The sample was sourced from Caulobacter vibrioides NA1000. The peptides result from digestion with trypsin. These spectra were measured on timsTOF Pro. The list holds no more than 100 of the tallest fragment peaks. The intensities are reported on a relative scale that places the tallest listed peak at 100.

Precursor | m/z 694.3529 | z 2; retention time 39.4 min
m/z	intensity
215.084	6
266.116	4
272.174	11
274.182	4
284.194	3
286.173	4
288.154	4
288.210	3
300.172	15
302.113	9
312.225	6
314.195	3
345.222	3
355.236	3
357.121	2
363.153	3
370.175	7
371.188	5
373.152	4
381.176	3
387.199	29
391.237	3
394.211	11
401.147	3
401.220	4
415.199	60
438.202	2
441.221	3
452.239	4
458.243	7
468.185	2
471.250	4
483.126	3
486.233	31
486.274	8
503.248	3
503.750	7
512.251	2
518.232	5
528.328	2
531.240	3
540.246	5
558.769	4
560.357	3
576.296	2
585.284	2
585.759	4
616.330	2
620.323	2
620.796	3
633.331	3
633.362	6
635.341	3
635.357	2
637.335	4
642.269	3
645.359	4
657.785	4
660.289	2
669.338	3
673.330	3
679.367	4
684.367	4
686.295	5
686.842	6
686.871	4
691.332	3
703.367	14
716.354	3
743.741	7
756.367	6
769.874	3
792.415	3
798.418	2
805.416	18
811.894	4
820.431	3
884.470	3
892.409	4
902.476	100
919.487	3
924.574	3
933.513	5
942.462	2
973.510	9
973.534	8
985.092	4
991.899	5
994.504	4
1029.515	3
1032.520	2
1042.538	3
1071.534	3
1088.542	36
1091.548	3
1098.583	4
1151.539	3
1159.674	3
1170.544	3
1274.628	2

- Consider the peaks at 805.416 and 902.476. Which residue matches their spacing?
  The residue mass of proline (P) is 97.053, which matches the gap of 97.060.

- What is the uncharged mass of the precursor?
  1386.691 Da; that is (m/z − 1.00728) times 2.

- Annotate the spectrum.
  272.17 -> a2, 300.17 -> b2, 302.11 -> internal-WD, 370.18 -> y3-NH3, 373.15 -> internal-WDA, 387.20 -> y3, 394.21 -> y7-H2O^2+, 415.20 -> b3, 458.24 -> a4, 486.23 -> b4, 486.27 -> y4, 633.33 -> y5, 805.42 -> y7, 884.47 -> y8-H2O, 902.48 -> y8, 973.51 -> y9, 1088.54 -> y10, 1098.58 -> b10, 1274.63 -> y11

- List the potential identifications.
  LWDAPTAFVPDR, probability 0.99

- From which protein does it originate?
  Cytochrome P450 family protein (CCNA_03092, A0A0H3CCC4), residues 371 to 382.

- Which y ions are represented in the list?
  y3, y4, y5, y7, y8, y9, y10 and y11.